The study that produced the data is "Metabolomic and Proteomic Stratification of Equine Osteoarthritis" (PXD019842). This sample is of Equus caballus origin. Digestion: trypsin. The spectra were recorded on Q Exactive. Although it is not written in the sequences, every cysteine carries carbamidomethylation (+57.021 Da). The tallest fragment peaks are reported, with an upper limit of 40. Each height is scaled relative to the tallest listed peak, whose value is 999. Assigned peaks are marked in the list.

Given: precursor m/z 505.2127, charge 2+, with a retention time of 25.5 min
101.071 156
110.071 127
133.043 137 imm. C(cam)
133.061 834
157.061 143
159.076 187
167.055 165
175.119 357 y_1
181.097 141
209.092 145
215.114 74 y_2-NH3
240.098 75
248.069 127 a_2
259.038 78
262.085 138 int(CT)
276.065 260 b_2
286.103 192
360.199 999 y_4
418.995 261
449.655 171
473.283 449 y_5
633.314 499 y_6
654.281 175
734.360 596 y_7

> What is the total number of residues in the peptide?
Its length is 9 residues.

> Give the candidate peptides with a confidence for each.
  DCTCIGAGR | 99%

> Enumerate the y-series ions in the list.
y1, y4, y5, y6 and y7.

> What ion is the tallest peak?
Peak m/z 360.199 -> y_4: the last 4 residues (GAGR), charge 1+.

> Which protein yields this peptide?
Fibronectin (FN1, Q28377), residues 122 to 130.